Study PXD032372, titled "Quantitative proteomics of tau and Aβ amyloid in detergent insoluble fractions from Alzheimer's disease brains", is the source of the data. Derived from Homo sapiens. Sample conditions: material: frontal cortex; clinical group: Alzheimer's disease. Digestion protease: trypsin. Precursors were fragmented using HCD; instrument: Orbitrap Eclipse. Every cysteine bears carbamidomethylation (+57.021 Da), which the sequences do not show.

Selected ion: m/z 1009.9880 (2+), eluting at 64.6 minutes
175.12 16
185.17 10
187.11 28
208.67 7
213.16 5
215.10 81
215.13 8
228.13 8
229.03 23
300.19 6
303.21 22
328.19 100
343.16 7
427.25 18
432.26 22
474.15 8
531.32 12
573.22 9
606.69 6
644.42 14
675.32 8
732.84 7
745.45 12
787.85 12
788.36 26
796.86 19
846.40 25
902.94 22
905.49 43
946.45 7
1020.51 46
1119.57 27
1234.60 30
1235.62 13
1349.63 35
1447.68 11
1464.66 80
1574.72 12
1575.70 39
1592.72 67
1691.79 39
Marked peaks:
175.12: y(1)
303.21: y(2)
432.26: y(3)
531.32: y(4)
644.42: y(5)
745.45: y(6)
905.49: y(7)
1020.51: y(8)
1119.57: y(9)
1234.60: y(10)
1349.63: y(11)
675.32: y(11)^2
1464.66: y(12)
732.84: y(12)^2
1592.72: y(13)
796.86: y(13)^2
1691.79: y(14)
846.40: y(14)^2
902.94: y(15)^2
215.10: b(2)
328.19: b(3)
427.25: b(4)
1574.72: y(13)-18
1575.70: y(13)-17
787.85: y(13)-18^2
788.36: y(13)-17^2
187.11: a(2)
185.17: internal VI-28
213.16: internal VI
228.13: internal VQ
343.16: internal VQD
Best hit: DVIVQDDDVDCTLVEKR
Est. probability: 0.99
PTMs: only the fixed ones
Precursor mass error: -0.6 ppm
Explained intensity: 90%
Bonds covered: 15 of 16
Order taken from the database: D1-V2